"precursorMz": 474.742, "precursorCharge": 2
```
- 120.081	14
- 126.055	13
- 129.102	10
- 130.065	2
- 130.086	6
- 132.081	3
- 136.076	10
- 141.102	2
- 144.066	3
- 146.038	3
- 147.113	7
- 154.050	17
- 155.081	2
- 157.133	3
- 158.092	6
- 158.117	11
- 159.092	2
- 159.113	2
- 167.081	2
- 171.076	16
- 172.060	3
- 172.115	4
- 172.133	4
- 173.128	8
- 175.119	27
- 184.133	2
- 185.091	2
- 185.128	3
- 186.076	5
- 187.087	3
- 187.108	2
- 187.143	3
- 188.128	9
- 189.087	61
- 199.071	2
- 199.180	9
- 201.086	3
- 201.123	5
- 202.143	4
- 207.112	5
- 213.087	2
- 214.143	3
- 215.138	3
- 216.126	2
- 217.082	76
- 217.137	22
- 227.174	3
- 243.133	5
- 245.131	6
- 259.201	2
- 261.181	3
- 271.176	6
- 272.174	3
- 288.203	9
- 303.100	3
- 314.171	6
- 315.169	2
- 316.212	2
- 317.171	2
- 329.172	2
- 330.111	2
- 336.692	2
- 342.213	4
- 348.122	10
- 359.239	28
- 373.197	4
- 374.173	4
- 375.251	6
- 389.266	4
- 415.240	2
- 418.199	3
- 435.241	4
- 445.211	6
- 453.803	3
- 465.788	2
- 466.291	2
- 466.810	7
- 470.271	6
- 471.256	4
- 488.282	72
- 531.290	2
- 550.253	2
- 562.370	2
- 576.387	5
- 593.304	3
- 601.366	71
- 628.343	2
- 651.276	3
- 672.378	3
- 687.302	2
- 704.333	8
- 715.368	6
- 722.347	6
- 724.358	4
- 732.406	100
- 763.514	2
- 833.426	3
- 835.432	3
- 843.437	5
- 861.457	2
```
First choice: SEMIEAIR (90%)
Modifications: none
Calculated mass: 947.4746 Da
Matched intensity: 64%
Backbone bonds with an ion: 7 of 7
Stretches of unproven order: none
Ion assignments:
  157.133 int AI-CO
  158.092 y1-NH3
  175.119 y1
  185.128 int AI
  189.087 a2
  199.071 b2-H2O
  201.086 int EA
  215.138 int IE-CO
  217.082 b2
  217.137 int MI-CO
  243.133 int IE
  245.131 int MI
  271.176 y2-NH3
  288.203 y2
  314.171 int IEA
  330.111 b3-H2O
  342.213 y3-NH3
  348.122 b3
  359.239 y3
  374.173 int EMI
  445.211 int MIEA
  470.271 y4-H2O
  471.256 y4-NH3
  488.282 y4
  601.366 y5
  732.406 y6
  843.437 y7-H2O
  861.457 y7

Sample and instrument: Organism: Homo sapiens. Sample conditions: run type: fraction series; strain: HEK293; material: cells; dose: 250 µg peptide; fraction: 03. Proteins were digested with trypsin. The technique used to fragment the peptides was HCD.